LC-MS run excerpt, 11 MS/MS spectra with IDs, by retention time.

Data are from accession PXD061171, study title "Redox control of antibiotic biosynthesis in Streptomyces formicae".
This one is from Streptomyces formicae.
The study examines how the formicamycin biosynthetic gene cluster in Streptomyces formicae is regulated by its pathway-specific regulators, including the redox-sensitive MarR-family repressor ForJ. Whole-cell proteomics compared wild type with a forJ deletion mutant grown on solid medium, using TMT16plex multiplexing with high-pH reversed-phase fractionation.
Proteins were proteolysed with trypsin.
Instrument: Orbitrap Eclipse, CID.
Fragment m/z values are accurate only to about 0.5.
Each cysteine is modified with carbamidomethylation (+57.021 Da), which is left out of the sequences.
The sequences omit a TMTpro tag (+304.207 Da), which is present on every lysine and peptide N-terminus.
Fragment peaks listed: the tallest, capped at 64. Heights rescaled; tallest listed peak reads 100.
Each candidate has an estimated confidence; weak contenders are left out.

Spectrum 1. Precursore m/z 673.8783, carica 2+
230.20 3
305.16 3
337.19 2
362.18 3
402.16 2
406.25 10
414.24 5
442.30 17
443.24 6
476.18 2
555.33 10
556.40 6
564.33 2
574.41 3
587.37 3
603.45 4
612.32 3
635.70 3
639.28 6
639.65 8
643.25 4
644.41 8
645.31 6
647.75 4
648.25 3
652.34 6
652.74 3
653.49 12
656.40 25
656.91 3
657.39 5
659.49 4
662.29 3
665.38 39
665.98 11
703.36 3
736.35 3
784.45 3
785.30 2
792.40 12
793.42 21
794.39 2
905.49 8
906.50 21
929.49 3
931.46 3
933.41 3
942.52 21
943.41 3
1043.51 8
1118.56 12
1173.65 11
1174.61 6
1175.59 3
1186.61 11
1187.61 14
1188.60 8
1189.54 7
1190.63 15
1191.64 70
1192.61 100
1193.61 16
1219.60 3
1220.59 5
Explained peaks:
  476.18 y4
  792.40 y8
  905.49 y9 +I
  442.30 b1 +H
  555.33 b2 +I
  612.32 b3 +G
  784.45 b5 +TA
  305.16 y2-17
  402.16 y3-17
  414.24 a1
  443.24 b1 isotope
Candidate sequences:
  HIGTASGPFR, fairly high, 90%

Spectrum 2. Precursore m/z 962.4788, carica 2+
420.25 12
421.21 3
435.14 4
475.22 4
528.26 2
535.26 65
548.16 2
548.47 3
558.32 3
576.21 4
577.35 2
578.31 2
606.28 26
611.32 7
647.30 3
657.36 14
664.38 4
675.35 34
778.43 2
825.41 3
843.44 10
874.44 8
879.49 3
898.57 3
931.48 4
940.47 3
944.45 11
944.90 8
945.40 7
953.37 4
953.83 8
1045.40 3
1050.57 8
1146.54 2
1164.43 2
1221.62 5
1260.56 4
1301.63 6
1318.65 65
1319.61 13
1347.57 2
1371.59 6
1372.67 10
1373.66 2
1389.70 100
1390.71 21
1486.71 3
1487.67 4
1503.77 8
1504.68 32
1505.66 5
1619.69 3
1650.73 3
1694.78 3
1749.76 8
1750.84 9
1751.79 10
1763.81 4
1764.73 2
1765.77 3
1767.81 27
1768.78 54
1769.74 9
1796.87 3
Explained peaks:
  421.21 y3 +FVR
  577.35 y5 +GV
  664.38 y6 +S
  778.43 y7 +N
  879.49 y8 +T
  1050.57 y10 +GN
  1164.43 y11 +N
  1221.62 y12 +G
  611.32 y12^2+
  1318.65 y13 +P
  1389.70 y14 +A
  1504.68 y15 +D
  420.25 b1 +D
  535.26 b2 +D
  606.28 b3 +A
  874.44 b6 +PGN
  931.48 b7 +G
  1045.40 b8 +N
  1260.56 b10 +TN
  1347.57 b11 +S
  1503.77 b13 +GV
  1650.73 b14 +F
  1749.76 b15 +V
  647.30 y6-17
  1301.63 y13-17
  1371.59 y14-18
  1372.67 y14-17
  1487.67 y15-17
  578.31 a3
  675.35 a4
  1319.61 y13 isotope
  1373.66 y14-17 isotope
  1390.71 y14 isotope
  1505.66 y15 isotope
  1750.84 b15 isotope
Candidate sequences:
  DDAPGNGNTNSGVFVR, high, 99%

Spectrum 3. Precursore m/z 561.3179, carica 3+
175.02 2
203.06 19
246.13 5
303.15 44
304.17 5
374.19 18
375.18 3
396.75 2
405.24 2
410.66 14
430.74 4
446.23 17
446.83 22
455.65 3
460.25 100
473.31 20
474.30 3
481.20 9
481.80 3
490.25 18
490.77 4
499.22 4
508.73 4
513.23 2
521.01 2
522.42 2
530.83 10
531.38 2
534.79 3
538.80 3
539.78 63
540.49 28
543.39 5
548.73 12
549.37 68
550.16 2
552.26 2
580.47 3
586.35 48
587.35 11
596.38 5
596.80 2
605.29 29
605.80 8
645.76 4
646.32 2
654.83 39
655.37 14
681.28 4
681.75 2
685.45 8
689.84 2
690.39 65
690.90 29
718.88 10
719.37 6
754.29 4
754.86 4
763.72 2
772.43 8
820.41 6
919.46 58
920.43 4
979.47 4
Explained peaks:
  246.13 y2 +AR
  303.15 y3 +G
  374.19 y4 +A
  473.31 y5 +V
  586.35 y6 +I
  685.45 y7 +V
  772.43 y8 +S
  455.65 b7^2+
  499.22 b8^2+ +S
  548.73 b9^2+ +V
  605.29 b10^2+ +I
  654.83 b11^2+ +V
  690.39 b12^2+ +A
  718.88 b13^2+ +G
  446.83 b7-18^2+
  979.47 b8-18
  490.25 b8-18^2+
  539.78 b9-18^2+
  596.38 b10-18^2+
  375.18 y4 isotope
  474.30 y5 isotope
  587.35 y6 isotope
Candidate sequences:
  SGTTGTTSVIVAGAR, high, 99%

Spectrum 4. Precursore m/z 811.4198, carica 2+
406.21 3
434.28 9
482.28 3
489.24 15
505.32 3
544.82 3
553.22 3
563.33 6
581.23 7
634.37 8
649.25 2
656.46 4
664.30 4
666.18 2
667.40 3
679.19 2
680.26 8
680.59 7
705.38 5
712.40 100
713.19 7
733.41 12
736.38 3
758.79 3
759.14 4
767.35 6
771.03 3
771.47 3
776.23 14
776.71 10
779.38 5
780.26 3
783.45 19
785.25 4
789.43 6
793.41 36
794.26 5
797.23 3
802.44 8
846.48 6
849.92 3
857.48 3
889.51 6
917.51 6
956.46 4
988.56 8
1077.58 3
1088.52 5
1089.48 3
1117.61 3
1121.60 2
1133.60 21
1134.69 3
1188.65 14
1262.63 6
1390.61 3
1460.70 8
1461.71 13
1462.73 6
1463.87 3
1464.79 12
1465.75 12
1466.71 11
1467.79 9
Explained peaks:
  489.24 y4
  776.23 y7 +ATD
  988.56 y9 +VL
  1117.61 y10 +E
  1188.65 y11 +A
  434.28 b1 +E
  505.32 b2 +A
  634.37 b3 +E
  733.41 b4 +V
  846.48 b5 +L
  917.51 b6 +A
  1133.60 b8 +TD
  1262.63 b9 +E
  1390.61 b10 +Q
  406.21 a1
  802.44 parent-18^2+
  1134.69 b8 isotope
Candidate sequences:
  EAEVLATDEQGR, high, 99%

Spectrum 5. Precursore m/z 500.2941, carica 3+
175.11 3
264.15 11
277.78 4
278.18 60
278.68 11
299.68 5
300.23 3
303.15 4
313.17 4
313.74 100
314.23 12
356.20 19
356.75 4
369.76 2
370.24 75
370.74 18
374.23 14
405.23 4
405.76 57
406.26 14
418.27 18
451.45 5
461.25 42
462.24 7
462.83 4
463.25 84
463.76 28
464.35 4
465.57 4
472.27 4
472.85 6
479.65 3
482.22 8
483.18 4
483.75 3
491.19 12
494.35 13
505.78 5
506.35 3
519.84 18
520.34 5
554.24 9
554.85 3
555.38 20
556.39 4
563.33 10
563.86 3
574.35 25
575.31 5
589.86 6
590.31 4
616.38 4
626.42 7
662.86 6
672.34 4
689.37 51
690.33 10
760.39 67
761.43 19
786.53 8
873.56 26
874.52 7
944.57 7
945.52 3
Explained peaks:
  175.11 y1 +R
  303.15 y2 +Q
  374.23 y3 +A
  461.25 y4 +S
  574.35 y5 +L
  689.37 y6 +D
  760.39 y7 +A
  873.56 y8 +L
  944.57 y9 +A
  472.85 y9^2+
  418.27 b1 +L
  555.38 b2 +H
  278.18 b2^2+
  626.42 b3 +A
  313.74 b3^2+
  370.24 b4^2+ +L
  405.76 b5^2+ +A
  463.25 b6^2+ +D
  519.84 b7^2+ +L
  563.33 b8^2+ +S
  662.86 b10^2+ +AQ
  356.20 y3-18
  672.34 y6-17
  494.35 parent-18^3+
  462.24 y4 isotope
  556.39 b2 isotope
  575.31 y5 isotope
  690.33 y6 isotope
  761.43 y7 isotope
  874.52 y8 isotope
  945.52 y9 isotope
Candidate sequences:
  LHALADLSAQR, high, 99%

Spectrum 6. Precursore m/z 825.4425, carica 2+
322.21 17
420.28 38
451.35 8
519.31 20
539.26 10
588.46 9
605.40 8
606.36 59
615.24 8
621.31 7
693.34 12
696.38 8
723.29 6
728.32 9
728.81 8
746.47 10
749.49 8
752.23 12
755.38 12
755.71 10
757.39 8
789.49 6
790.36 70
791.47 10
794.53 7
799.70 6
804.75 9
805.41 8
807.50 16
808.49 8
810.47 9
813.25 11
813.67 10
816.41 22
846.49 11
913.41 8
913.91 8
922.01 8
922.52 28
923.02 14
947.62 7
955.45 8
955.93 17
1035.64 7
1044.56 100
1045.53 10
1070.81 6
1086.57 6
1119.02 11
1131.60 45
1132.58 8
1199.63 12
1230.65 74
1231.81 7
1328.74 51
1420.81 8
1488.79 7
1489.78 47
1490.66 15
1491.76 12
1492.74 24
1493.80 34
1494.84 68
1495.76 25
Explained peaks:
  322.21 y2 +FR
  451.35 y3 +E
  947.62 y9
  1044.56 y10 +P
  1131.60 y11 +S
  1230.65 y12 +V
  420.28 b1 +D
  519.31 b2 +V
  606.36 b3 +S
  1086.57 b9
  1199.63 b10 +L
  1328.74 b11 +E
  588.46 b3-18
  816.41 parent-18^2+
  1045.53 y10 isotope
  1132.58 y11 isotope
  1231.81 y12 isotope
Candidate sequences:
  DVSPPGASALEFR, high, 99%

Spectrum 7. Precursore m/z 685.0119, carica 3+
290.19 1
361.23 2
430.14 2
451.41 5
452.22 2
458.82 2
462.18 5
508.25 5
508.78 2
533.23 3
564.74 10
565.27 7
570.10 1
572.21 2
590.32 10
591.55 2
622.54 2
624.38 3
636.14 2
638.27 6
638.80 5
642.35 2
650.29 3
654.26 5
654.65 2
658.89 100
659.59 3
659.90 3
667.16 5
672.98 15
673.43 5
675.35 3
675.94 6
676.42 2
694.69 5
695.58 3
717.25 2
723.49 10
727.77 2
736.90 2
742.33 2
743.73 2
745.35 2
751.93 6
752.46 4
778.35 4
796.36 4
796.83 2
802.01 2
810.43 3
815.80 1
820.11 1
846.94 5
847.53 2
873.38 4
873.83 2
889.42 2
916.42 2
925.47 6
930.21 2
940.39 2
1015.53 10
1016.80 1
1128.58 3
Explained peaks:
  361.23 y3 +ADR
  462.18 y4 +T
  533.23 y5 +A
  590.32 y6 +G
  778.35 y8 +ST
  925.47 y9 +F
  810.43 y15^2+
  1015.53 b6
  1128.58 b7 +I
  564.74 b7^2+
  796.36 b12^2+
  846.94 b13^2+ +T
  672.98 b9-18^2+
  723.49 b10-18^2+
  751.93 b11-18^2+
Candidate sequences:
  EFYDGVIFSTGATADR, fairly high, 90%

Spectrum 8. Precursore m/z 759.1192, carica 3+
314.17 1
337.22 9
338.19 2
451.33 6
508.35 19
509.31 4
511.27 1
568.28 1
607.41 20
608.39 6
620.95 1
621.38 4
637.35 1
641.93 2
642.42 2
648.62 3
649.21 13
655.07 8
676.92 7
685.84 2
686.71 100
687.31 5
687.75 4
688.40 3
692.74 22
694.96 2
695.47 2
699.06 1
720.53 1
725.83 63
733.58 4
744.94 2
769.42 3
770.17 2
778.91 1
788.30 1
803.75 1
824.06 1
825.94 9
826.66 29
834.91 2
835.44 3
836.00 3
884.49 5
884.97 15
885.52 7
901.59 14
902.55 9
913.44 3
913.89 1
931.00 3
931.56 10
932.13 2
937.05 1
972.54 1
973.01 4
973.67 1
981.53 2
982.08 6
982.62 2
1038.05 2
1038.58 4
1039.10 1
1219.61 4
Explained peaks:
  451.33 y1 +K
  508.35 y2 +G
  607.41 y3 +V
  901.59 b6
  641.93 b10^2+
  725.83 b12-18^2+
  769.42 b13-18^2+
  825.94 b14-18^2+
  884.97 b15^2+ or y15-18^2+
  509.31 y2 isotope
  608.39 y3 isotope
  902.55 b6 isotope
Candidate sequences:
  AIAELVPQGVEGSIVGK, fairly high, 90%

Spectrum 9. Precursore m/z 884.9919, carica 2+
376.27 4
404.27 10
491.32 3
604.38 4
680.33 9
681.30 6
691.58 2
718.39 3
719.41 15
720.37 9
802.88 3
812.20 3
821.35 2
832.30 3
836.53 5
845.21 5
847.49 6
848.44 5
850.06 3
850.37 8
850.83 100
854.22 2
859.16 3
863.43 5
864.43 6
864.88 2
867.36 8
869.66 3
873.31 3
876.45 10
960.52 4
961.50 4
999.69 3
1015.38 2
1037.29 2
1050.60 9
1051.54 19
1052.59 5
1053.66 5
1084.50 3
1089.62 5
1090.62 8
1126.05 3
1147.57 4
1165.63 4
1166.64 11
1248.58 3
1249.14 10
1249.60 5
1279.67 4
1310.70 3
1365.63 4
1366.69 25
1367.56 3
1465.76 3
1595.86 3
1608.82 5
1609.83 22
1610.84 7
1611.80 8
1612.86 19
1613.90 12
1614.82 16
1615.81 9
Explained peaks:
  680.33 y6
  1050.60 y9 +QIE
  1165.63 y10 +D
  1365.63 y12 +SL
  404.27 b1 +V
  491.32 b2 +S
  604.38 b3 +L
  719.41 b4 +D
  847.49 b5 +Q
  960.52 b6 +I
  1089.62 b7 +E
  1147.57 y10-18
  376.27 a1
  1465.76 a11
  720.37 b4 isotope
Candidate sequences:
  VSLDQIEGYLATR, fairly high, 90%

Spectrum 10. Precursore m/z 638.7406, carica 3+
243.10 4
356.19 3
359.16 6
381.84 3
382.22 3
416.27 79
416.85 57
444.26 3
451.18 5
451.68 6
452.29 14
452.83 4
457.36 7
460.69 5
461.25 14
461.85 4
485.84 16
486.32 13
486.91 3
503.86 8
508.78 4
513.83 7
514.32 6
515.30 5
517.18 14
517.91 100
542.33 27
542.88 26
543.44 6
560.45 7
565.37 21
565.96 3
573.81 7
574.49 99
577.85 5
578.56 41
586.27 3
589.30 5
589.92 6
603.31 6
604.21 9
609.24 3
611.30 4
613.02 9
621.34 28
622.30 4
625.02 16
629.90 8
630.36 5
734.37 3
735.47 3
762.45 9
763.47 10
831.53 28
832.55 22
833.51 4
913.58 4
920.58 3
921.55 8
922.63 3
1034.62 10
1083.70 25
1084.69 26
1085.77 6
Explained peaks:
  451.18 y1 +K
  734.37 y3 +PW
  831.53 y4 +P
  416.27 y4^2+
  578.56 y7^2+ +VLL
  485.84 b7^2+
  1083.70 b8 +L
  542.33 b8^2+
  457.36 b2-18
Candidate sequences:
  AVSVPVLLPPWK, fairly high, 90%

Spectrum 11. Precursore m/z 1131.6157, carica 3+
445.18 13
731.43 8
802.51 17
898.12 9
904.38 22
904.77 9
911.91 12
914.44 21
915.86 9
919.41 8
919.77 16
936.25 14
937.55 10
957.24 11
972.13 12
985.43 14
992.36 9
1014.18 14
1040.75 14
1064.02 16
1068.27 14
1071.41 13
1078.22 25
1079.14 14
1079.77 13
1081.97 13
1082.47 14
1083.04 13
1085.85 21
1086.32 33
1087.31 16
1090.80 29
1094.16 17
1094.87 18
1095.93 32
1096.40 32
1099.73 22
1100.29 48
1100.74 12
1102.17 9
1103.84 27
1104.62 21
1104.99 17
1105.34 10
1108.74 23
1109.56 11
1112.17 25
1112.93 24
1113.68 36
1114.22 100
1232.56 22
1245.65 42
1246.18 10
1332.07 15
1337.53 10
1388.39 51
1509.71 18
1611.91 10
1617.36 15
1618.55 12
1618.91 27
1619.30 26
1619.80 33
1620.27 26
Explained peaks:
  904.38 y5
  1245.65 y8 +NAR
  914.44 y14^2+
  972.13 y15^2+ +D
  1086.32 y17^2+ +DL
  1232.56 y19^2+ +EY
  1332.07 y21^2+ +AQ
  1388.39 y22^2+ +L
  1509.71 y24^2+ +LE
  731.43 b4
  802.51 b5 +A
  1337.53 b9
  1113.68 y7-18
Candidate sequences:
  ALELAQEYDLDLVEVAANARPPVCK, fairly high, 90%